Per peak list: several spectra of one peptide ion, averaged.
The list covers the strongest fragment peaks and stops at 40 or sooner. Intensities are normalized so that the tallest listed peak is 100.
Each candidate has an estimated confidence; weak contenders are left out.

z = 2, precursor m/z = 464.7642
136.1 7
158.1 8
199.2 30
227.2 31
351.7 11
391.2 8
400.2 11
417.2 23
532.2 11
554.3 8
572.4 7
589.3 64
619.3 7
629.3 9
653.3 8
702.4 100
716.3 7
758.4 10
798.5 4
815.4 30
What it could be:
1. ILLGDNQR, 0.99
Calculated monoisotopic mass: 927.5138 Da
Share of listed intensity explained: 84%
Bonds covered: 5 of 7
Matched peaks: {"158.1": "y(1)-NH3", "199.2": "a(2)", "227.2": "b(2)", "351.7": "y(6)^2+", "400.2": "y(3)-NH3", "417.2": "y(3)", "532.2": "y(4)", "572.4": "y(5)-NH3", "589.3": "y(5)", "702.4": "y(6)", "798.5": "y(7)-NH3", "815.4": "y(7)"}

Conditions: Taxonomy: Rattus norvegicus. Fragmentation = CID. The fragment scans are low resolution (about ±0.5 m/z).